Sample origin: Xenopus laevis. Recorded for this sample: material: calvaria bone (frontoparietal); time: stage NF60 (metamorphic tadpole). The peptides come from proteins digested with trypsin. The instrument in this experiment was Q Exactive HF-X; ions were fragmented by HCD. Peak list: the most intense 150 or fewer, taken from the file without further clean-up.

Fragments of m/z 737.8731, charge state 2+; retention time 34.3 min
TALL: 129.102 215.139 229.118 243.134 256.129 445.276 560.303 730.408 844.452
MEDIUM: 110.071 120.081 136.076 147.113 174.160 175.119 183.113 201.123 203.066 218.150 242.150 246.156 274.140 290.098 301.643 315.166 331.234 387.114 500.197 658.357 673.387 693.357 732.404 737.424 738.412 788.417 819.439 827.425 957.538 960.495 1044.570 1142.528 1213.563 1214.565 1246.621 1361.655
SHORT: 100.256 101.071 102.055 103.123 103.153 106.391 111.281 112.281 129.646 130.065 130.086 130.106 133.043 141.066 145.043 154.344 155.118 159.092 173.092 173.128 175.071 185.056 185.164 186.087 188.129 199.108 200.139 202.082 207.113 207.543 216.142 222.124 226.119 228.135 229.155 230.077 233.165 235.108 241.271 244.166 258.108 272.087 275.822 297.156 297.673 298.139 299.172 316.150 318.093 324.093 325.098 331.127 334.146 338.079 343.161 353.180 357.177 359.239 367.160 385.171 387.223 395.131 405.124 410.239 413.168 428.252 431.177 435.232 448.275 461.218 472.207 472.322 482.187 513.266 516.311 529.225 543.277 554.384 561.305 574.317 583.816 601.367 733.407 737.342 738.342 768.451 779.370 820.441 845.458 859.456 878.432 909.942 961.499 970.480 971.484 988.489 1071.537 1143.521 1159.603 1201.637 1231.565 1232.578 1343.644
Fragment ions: 129.102: y1-H2O; 130.086: y1-NH3; 147.113: y1; 200.139: y2-H2O; 201.123: a2; 218.150: y2; 229.118: b2; 272.087: int(SDS-H2O); 290.098: int(SDS); 297.156: int(SLN-H2O); 298.139: b3-H2O; 299.172: int(NLA); 315.166: int(SLN); 316.150: b3; 318.093: int(DSD); 331.234: y3; 343.161: int(LN(deam)N); 405.124: int(DSDS); 413.168: b4-H2O; 428.252: y4-NH3; 431.177: b4; 445.276: y4; 500.197: b5-H2O; 543.277: y5-NH3; 560.303: y5; 561.305: y5+i; 673.387: y6; 730.408: y7; 827.425: y8-NH3; 844.452: y8; 845.458: y8+i; 957.538: y9; 1044.570: y10; 1159.603: y11; 1246.621: y12; 1343.644: y13-H2O; 1361.655: y13
Top hit: IDSDSLNGLN(deam)NLAK (prob. 98%)
Elemental formula: C61H103N17O25
Mass error: +0.4 ppm
Intensity explained: 40%
Cleavages seen: 13 of 13
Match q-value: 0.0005
Source protein: Decorin (dcn.L, Q66J59)
Organism: Xenopus laevis